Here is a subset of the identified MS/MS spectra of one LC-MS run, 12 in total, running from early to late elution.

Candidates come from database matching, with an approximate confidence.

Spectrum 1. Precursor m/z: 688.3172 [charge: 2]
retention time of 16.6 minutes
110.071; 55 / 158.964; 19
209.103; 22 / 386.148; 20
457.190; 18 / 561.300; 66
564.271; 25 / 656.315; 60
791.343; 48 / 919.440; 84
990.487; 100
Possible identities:
1. M(ox)THAKDDSEVAR (0.90)
Peak assignments: {"H immonium": 110.07, "HA internal": 209.10, "b3": 386.15, "b4": 457.19, "y5": 561.30, "y10²⁺": 564.27, "prec-CH4SO²⁺": 656.32, "y7": 791.34, "y8": 919.44, "y9": 990.49}

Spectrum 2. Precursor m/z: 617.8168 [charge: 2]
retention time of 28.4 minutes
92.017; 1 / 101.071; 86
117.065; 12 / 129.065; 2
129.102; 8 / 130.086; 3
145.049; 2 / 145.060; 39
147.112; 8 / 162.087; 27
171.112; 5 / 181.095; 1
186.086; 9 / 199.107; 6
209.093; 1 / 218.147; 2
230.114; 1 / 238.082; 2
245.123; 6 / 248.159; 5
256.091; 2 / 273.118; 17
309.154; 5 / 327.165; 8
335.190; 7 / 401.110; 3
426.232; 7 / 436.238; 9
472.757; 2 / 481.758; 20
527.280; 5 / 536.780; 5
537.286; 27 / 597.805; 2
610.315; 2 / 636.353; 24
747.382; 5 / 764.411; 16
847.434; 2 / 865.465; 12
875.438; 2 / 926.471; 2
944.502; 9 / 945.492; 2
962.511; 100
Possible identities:
1. SGQPTQVTTSTK (0.99)
Peak assignments: {"Q immonium": 101.07, "a2": 117.07, "y1-H2O": 129.10, "y1-NH3": 130.09, "b2": 145.06, "y1": 147.11, "PT-CO internal": 171.11, "PT-H2O internal": 181.10, "GQ internal": 186.09, "PT internal": 199.11, "TQ internal": 230.11, "a3": 245.12, "y2": 248.16, "b3-NH3": 256.09, "b3": 273.12, "QPT-H2O internal": 309.15, "QPT internal": 327.17, "y3": 335.19, "PTQV internal": 426.23, "y4": 436.24, "y9-H2O²⁺": 472.76, "y9²⁺": 481.76, "PTQVT internal": 527.28, "y10-H2O²⁺": 536.78, "y5": 537.29, "y6": 636.35, "y7-NH3": 747.38, "y7": 764.41, "y8": 865.47, "y9-H2O": 944.50, "y9-NH3": 945.49, "y9": 962.51}

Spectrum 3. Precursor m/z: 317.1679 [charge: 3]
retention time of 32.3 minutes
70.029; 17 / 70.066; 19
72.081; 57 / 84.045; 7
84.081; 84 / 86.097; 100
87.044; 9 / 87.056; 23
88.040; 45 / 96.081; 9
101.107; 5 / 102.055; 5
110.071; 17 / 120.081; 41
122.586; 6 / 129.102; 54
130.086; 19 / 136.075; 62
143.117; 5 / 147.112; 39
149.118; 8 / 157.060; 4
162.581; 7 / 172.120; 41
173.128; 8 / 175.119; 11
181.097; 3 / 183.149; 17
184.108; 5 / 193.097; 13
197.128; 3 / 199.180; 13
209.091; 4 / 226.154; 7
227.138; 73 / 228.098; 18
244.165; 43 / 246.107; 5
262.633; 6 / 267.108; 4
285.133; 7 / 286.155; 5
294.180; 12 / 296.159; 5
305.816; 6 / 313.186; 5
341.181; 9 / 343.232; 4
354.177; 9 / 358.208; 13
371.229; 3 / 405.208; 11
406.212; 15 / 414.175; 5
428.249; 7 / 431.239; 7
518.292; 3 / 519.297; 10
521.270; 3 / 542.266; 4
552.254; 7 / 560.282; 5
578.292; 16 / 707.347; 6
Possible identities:
1. NKFEHFK (0.99)
Peak assignments: {"E-H2O immonium": 84.05, "K-NH3 immonium": 84.08, "a1": 87.06, "K immonium": 101.11, "E immonium": 102.06, "H immonium": 110.07, "F immonium": 120.08, "y1-H2O": 129.10, "y1-NH3": 130.09, "y1": 147.11, "y2": 294.18, "y5²⁺": 354.18, "y3": 431.24, "y4-H2O": 542.27, "y4": 560.28, "y5": 707.35}

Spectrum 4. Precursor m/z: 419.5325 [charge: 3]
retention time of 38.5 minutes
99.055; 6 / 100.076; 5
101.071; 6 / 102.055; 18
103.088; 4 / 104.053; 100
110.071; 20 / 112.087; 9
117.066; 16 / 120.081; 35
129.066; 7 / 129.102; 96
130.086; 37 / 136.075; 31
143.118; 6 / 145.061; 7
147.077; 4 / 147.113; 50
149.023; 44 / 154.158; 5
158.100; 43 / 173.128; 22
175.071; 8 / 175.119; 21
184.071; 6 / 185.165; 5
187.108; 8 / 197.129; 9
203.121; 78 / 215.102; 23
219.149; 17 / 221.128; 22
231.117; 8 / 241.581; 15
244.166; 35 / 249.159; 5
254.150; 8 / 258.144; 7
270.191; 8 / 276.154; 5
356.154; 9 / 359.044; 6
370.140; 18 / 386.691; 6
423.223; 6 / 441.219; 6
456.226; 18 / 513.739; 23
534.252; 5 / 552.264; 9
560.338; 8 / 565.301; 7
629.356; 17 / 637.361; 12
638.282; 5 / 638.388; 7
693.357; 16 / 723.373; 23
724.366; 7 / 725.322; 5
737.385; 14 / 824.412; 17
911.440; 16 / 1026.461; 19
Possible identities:
1. MVDSSGKEFEK (0.99)
Peak assignments: {"E immonium": 102.06, "M immonium": 104.05, "F immonium": 120.08, "y1-H2O": 129.10, "y1-NH3": 130.09, "y1": 147.11, "a2": 203.12, "b2": 231.12, "y2-H2O": 258.14, "y2": 276.15, "y3": 423.22, "y8²⁺": 456.23, "y9²⁺": 513.74, "y4-H2O": 534.25, "y4": 552.26, "y6": 737.39, "y7": 824.41, "y8": 911.44, "y9": 1026.46}

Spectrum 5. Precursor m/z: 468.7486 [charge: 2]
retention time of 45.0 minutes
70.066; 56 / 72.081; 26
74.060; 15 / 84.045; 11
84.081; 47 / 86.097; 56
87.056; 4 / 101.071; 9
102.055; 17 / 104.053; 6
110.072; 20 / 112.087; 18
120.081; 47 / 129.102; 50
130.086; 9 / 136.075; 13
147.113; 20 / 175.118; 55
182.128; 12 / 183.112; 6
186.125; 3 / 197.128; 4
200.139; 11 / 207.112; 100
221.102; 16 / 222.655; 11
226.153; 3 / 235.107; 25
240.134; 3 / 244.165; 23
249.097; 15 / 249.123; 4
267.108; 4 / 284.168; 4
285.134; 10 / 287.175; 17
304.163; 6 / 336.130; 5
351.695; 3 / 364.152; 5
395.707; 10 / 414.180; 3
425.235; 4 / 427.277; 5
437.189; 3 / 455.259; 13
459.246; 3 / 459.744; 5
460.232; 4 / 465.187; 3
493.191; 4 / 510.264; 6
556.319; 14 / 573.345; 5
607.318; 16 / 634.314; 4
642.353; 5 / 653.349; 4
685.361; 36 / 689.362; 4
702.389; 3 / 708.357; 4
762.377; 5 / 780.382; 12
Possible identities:
1. SFEELRR (0.95)
Peak assignments: {"E-H2O immonium": 84.05, "L/I immonium": 86.10, "E immonium": 102.06, "R-NH3 immonium": 112.09, "F immonium": 120.08, "y1": 175.12, "a2": 207.11, "b2": 235.11, "y4²⁺": 287.18, "y5²⁺": 351.70, "b3": 364.15, "y6²⁺": 425.24, "y3-NH3": 427.28, "prec-H2O²⁺": 459.74, "prec-NH3²⁺": 460.23, "b4": 493.19, "y4-NH3": 556.32, "y4": 573.35, "y5-NH3": 685.36, "y5": 702.39, "b6": 762.38}

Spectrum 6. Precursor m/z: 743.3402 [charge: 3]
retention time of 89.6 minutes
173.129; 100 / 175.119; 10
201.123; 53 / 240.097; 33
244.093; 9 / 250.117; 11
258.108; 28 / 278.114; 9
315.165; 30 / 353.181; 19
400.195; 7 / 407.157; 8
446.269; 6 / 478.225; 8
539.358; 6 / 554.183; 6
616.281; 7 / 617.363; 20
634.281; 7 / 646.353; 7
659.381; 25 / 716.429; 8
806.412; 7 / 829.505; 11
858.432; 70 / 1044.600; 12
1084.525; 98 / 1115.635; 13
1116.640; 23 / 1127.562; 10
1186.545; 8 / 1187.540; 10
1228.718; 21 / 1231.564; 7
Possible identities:
1. SLNYINEYM(ox)PEPDVDKER (0.90)
Peak assignments: {"a2": 173.13, "y1": 175.12, "b2": 201.12, "NE internal": 244.09, "NY-CO internal": 250.12, "NY internal": 278.11, "b3": 315.17, "NEY internal": 407.16, "b4": 478.23, "y10²⁺": 616.28, "y5": 646.35, "y7": 858.43, "y9": 1084.53, "y10": 1231.56}

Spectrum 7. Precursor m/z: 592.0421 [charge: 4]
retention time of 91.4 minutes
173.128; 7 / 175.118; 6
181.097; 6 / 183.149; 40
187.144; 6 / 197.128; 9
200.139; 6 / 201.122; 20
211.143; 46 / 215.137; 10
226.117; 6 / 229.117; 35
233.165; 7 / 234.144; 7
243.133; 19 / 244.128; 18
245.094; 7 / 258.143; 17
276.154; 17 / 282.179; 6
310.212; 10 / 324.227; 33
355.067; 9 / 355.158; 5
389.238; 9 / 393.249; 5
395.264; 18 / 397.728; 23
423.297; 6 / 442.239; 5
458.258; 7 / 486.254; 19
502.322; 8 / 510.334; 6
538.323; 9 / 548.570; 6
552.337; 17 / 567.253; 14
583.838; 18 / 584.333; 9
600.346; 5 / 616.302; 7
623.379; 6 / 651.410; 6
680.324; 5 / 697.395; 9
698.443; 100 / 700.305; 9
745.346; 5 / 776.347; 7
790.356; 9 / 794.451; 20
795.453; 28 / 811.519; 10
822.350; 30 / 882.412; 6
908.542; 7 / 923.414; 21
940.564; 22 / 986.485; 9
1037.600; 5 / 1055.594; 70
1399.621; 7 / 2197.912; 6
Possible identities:
1. LDVPLLAPM(ox)SQSNTHESSHASK (0.90)
Peak assignments: {"a2": 201.12, "b2": 229.12, "y2": 234.14, "y4": 442.24, "b5": 538.32, "y15³⁺": 548.57, "y6": 616.30, "b6": 651.41, "y13²⁺": 700.31, "y7": 745.35, "y15-CH4SO²⁺": 790.36, "y15²⁺": 822.35, "y8": 882.41, "y13": 1399.62}
Likely co-fragmented peptide: KDEIPVLLEK [z=2] - b2 244.13, y2 276.15, y3 389.24, b4 486.25, y4 502.32, y6 698.44, b7 795.45, b8 908.54, y8 940.56, y9 1055.59

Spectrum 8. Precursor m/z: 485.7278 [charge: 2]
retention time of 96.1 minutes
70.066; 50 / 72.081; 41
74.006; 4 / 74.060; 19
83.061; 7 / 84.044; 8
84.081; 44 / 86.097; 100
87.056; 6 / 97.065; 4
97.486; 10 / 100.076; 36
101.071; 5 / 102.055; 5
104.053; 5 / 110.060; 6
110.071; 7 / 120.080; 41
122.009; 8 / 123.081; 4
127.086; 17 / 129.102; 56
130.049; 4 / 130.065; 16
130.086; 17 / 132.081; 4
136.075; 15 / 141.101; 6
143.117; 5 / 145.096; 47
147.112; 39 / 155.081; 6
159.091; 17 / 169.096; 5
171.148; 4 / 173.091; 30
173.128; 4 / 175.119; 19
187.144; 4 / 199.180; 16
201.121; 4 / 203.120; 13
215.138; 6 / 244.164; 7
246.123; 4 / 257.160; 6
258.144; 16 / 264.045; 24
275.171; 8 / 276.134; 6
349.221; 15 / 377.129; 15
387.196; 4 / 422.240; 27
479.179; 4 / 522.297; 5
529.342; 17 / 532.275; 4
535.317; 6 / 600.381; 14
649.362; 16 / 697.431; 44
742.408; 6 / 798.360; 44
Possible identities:
1. ATC(mmts)NLFQK (0.99)
Peak assignments: {"T immonium": 74.06, "Q-NH3 immonium": 84.04, "K-NH3 immonium": 84.08, "L/I immonium": 86.10, "N immonium": 87.06, "Q immonium": 101.07, "F immonium": 120.08, "y1-H2O": 129.10, "y1-NH3": 130.09, "a2": 145.10, "y1": 147.11, "b2-H2O": 155.08, "b2": 173.09, "y2-H2O": 257.16, "y2-NH3": 258.14, "y2": 275.17, "C(mmts)NL internal": 377.13, "y3": 422.24, "y4": 535.32, "y5": 649.36, "y6": 798.36}

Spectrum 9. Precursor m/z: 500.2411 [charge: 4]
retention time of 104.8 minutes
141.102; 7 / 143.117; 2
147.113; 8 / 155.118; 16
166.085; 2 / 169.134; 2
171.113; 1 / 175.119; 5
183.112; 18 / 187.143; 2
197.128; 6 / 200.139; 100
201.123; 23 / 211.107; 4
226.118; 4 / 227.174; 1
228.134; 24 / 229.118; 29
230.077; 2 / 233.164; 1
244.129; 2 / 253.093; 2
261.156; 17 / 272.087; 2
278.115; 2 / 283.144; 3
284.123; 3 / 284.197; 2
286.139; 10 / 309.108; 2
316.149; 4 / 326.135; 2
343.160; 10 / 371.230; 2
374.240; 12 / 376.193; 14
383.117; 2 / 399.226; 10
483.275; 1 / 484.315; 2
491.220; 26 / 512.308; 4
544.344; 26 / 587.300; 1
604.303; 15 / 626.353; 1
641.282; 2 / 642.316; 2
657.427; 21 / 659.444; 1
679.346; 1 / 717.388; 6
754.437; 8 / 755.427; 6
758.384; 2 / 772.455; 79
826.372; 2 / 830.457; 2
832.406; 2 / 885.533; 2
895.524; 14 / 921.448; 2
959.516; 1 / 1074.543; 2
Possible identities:
1. TKHDLYYNMDILDSNR (0.90)
Peak assignments: {"y1": 175.12, "y3": 376.19, "y4": 491.22, "y5": 604.30, "b10²⁺": 641.28, "y6": 717.39, "b6": 758.38, "b7": 921.45}
Likely co-fragmented peptide: NIDIGLLNK [z=2] - y1 147.11, b2 228.13, y2 261.16, b3 343.16, y3 374.24, y5 544.34, b6 626.35, y6 657.43, y7 772.46, y8 885.53

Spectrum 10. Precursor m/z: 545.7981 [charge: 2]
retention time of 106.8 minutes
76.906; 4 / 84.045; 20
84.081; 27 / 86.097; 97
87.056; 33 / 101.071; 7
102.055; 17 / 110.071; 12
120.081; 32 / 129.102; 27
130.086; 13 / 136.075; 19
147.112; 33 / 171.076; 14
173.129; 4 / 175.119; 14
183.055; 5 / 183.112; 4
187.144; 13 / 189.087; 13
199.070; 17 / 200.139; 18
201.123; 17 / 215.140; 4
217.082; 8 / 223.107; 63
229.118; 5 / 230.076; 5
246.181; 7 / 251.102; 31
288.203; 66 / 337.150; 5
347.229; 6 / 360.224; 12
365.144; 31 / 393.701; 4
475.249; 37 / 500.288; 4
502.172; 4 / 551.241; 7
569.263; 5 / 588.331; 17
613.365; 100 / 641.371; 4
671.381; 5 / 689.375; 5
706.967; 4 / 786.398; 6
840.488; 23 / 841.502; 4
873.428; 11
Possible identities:
1. SYNIPIDIR (0.95)
Peak assignments: {"L/I immonium": 86.10, "N immonium": 87.06, "Y immonium": 136.08, "y1": 175.12, "ID-CO internal": 201.12, "a2": 223.11, "ID internal": 229.12, "b2": 251.10, "y2": 288.20, "a3": 337.15, "b3": 365.14, "y5": 613.37, "y7": 840.49}

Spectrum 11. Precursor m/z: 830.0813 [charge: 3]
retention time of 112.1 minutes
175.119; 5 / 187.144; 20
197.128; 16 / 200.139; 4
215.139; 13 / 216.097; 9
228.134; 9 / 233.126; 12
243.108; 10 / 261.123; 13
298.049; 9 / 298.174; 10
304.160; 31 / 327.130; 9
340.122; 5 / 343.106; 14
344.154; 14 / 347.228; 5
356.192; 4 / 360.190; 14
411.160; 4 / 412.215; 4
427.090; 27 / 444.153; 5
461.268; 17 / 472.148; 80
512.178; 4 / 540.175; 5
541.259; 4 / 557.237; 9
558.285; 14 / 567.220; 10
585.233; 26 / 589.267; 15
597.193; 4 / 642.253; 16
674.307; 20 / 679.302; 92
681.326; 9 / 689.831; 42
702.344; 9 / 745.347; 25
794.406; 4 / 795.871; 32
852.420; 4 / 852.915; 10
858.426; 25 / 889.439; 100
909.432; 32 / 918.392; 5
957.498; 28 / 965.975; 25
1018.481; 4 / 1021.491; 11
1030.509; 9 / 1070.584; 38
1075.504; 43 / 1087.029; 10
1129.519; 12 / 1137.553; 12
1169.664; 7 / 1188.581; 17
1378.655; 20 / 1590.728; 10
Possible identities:
1. ITTNQINLPDPSRDEAFDNSIK (0.90)
Peak assignments: {"a2": 187.14, "b2-H2O": 197.13, "b2": 215.14, "b3-H2O": 298.17, "TNQ internal": 344.15, "y3": 347.23, "NQI internal": 356.19, "b4-H2O": 412.22, "y4": 461.27, "b5-NH3": 541.26, "b5": 558.29, "y12-NH3²⁺": 681.33, "y12²⁺": 689.83, "y7": 794.41, "y14²⁺": 795.87, "y15²⁺": 852.42, "y16²⁺": 909.43, "y17²⁺": 965.98, "y18-NH3²⁺": 1021.49, "y19²⁺": 1087.03, "y20²⁺": 1137.55, "y12": 1378.66, "y14": 1590.73}

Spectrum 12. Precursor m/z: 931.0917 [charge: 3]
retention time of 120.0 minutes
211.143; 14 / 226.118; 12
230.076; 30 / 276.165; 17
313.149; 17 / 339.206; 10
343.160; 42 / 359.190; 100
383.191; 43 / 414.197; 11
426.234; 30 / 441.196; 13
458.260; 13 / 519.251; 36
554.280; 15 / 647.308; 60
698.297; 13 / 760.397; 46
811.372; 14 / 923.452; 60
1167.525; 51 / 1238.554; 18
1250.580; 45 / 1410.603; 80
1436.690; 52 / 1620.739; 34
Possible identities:
1. NDIANSTTDAPAPIGDADEYIQNETR (0.90)
Peak assignments: {"PI internal": 211.14, "b2": 230.08, "y2": 276.17, "b3": 343.16, "PIGD internal": 383.19, "b4": 414.20, "y4": 519.25, "y5": 647.31, "y6": 760.40, "y7": 923.45, "y9": 1167.53, "y10": 1238.55, "y12": 1410.60, "y14": 1620.74}
Likely co-fragmented peptide: SPQLSVSDNIAEYVPDK [z=2] - b3 313.15, y3 359.19, b4 426.23, y4 458.26, y11 1250.58, y13 1436.69

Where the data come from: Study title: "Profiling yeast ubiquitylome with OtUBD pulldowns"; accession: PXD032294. The sample derives from Saccharomyces cerevisiae. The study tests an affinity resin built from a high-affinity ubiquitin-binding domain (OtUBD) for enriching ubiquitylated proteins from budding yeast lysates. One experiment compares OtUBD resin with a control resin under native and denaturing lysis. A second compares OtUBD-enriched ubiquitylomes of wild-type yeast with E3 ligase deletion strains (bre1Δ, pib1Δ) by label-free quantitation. Sample conditions: material: whole cell lysate, affinity pulldown eluate; medium: YPD; time: mid-exponential phase. Enzyme: trypsin. Measured on Q Exactive.